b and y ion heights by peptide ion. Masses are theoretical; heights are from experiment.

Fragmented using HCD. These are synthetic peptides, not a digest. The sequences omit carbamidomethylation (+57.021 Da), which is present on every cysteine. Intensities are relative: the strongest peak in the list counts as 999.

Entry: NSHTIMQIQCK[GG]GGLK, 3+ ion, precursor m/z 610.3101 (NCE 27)
147.113  160 "y1"
202.082  40 "b2"
260.197  40 "y2"
317.218  60 "y3"
339.141  40 "b3"
342.660  60 "b6^2"
374.240  260 "y4"
388.708  80 "y6^2"
406.690  340 "b7^2"
440.189  130 "b4"
452.737  120 "y7^2"
463.232  110 "b8^2"
509.279  160 "y8^2"
527.261  40 "b9^2"
553.273  290 "b5"
573.308  40 "y9^2"
616.378  270 "y5"
638.829  50 "y10^2"
684.313  400 "b6"
695.371  50 "y11^2"
745.895  100 "y12^2"
776.408  999 "y6"
785.367  30 "b13^2"
812.372  809 "b7"
814.424  190 "y13^2"
841.909  50 "b14^2"
857.940  70 "y14^2"
904.467  779 "y7"
925.456  310 "b8"
1017.551  280 "y8"
1053.515  60 "b9"
1145.609  30 "y9"

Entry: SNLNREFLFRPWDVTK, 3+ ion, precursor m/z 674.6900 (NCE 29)
147.113  200 "y1"
202.082  30 "b2"
248.160  160 "y2"
347.229  170 "y3"
639.341  80 "b10^2"
654.859  50 "y10^2"
714.353  40 "b6"
745.388  40 "y6"
780.907  10 "b12^2"
838.421  999 "b13^2"
861.421  20 "b7"
887.955  300 "b14^2"
910.994  10 "y14^2"
938.479  340 "b15^2"
974.505  20 "b8"

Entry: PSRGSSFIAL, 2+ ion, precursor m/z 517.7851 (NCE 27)
132.102  220 "y1"
203.139  599 "y2"
316.223  30 "y3"
360.177  230 "b7^2"
416.719  509 "b8^2"
452.238  400 "b9^2"
485.247  20 "b5"
572.279  30 "b6"
719.347  899 "b7"
832.431  999 "b8"
903.468  350 "b9"
937.510  10 "y9"

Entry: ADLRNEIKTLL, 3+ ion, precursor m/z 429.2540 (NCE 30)
132.102  809 "y1"
187.071  529 "b2"
245.186  460 "y2"
346.234  120 "y3"
350.175  50 "b6^2"
456.257  100 "b4"
474.329  529 "y4"
493.803  290 "y8^2"
521.288  350 "b9^2"
550.345  999 "y9^2"
570.299  120 "b5"
577.830  100 "b10^2"
587.413  110 "y5"
607.859  789 "y10^2"
699.342  509 "b6"
812.426  410 "b7"
940.521  130 "b8"

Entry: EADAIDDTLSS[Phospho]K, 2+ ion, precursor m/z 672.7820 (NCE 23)
147.113  40 "y1"
201.087  80 "b2"
314.111  30 "y2"
316.114  120 "b3"
387.151  170 "b4"
401.143  100 "y3"
479.710  30 "y8^2"
500.235  100 "b5"
514.227  60 "y4"
515.229  40 "y9^2"
572.742  80 "y10^2"
615.275  150 "y5"
730.289  150 "b7"
831.337  30 "b8"
845.329  999 "y7"
958.413  390 "y8"
1029.450  140 "y9"
1144.477  200 "y10"

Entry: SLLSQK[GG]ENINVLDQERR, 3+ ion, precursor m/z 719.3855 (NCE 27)
166.114  40 "y2^2"
175.119  30 "y1"
201.123  370 "b2"
294.664  50 "y4^2"
314.207  110 "b3"
331.220  20 "y2"
401.239  40 "b4"
408.720  20 "y6^2"
515.275  30 "y8^2"
571.817  20 "y9^2"
588.321  60 "y4"
628.839  100 "y10^2"
693.360  260 "y11^2"
771.436  20 "b6"
814.429  360 "y12^2"
878.458  210 "y13^2"
913.468  90 "b15^2"
921.974  999 "y14^2"
978.516  440 "y15^2"